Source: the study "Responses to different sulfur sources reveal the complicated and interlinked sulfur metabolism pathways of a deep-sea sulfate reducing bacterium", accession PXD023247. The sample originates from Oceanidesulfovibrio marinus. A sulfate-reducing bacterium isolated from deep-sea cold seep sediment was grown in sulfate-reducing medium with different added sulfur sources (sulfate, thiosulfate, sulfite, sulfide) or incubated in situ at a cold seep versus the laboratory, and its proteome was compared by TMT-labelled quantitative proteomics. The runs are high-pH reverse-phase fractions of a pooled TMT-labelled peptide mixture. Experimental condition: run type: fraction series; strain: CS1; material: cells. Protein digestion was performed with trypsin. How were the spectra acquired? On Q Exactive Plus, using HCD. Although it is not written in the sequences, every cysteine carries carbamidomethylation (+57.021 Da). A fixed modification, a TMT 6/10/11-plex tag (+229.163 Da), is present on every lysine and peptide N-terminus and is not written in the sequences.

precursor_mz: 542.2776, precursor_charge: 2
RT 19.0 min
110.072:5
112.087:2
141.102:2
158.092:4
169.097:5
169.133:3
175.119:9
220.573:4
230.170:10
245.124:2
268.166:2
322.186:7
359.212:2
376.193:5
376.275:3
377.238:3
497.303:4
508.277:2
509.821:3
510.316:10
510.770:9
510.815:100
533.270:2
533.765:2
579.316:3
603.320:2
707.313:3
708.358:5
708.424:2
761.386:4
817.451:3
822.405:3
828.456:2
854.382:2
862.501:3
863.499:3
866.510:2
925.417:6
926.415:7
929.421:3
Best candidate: FMAENSR
Certainty: high, 99%
Could also be: none in contention
Formula: C43[13C]4H75N12[15N]O14S | Matched intensity: 22% | Organism: Oceanidesulfovibrio marinus | Neutral mass: 1082.541 Da
Matched peaks: {"immonium R-NH3": 112.087, "y1-NH3": 158.092, "y1": 175.119, "whole tag": 230.170, "y2-NH3": 245.124, "y3": 376.193, "b1": 377.238, "b2": 508.277, "p-H2O++": 533.270, "p-NH3++": 533.765, "b3": 579.316, "y6": 707.313, "b4": 708.358, "b5": 822.405}